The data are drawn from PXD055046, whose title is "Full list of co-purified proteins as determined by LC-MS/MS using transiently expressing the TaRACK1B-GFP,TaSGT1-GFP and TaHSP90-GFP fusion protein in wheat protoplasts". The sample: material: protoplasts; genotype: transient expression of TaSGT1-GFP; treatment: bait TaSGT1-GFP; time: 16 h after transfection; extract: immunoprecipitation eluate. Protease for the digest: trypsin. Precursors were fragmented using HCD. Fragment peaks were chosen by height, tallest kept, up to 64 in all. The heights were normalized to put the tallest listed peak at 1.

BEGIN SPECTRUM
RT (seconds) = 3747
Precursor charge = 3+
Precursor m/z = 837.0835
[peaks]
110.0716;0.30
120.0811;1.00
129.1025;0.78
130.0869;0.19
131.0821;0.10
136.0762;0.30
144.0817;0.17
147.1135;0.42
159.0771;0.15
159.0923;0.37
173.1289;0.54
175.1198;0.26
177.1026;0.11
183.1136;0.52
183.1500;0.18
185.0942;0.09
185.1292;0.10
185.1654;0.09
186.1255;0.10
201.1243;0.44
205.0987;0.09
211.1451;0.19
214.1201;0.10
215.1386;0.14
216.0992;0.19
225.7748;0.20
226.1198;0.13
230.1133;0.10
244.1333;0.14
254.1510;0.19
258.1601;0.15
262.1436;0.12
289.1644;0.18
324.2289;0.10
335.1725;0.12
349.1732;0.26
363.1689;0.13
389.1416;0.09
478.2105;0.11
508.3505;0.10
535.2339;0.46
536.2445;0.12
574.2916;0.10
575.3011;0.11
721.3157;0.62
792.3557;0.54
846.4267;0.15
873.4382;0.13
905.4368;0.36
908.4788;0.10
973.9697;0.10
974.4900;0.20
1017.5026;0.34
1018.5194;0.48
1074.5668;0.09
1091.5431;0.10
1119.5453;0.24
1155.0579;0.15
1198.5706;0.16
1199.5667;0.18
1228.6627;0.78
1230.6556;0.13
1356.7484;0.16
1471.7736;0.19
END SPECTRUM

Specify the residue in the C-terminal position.
The residue is lysine (K).

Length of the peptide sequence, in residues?
23 amino acid residues.

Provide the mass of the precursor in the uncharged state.
2508.229 Da = 3 × (m/z − 1.00728).

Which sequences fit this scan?
ISAGFSSDSWDKPILLAWGESDK 0.99

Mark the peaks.
120.0811,imm F
129.1025,y1-H2O
130.0869,y1-NH3
131.0821,internal SA-CO
147.1135,y1
159.0771,internal SA
159.0923,imm W
173.1289,a2
177.1026,internal GF-CO
183.1136,b2-H2O
183.1500,internal PI-CO
185.1292,internal LA
201.1243,b2
205.0987,internal GF
211.1451,internal PI
216.0992,internal SAG
244.1333,y2-H2O
254.1510,b3-H2O
262.1436,y2
324.2289,internal PIL
349.1732,y3
363.1689,internal SAGF
478.2105,y4
508.3505,internal PILLA
535.2339,y5
721.3157,y6
792.3557,y7
905.4368,y8
973.9697,y17²⁺
1017.5026,y18²⁺
1018.5194,y9
1119.5453,y20²⁺
1155.0579,y21²⁺
1198.5706,y22²⁺
1228.6627,y11
1356.7484,y12
1471.7736,y13

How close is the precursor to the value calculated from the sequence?
Using the theoretical m/z of 837.0797, one obtains an error of +4.5 ppm.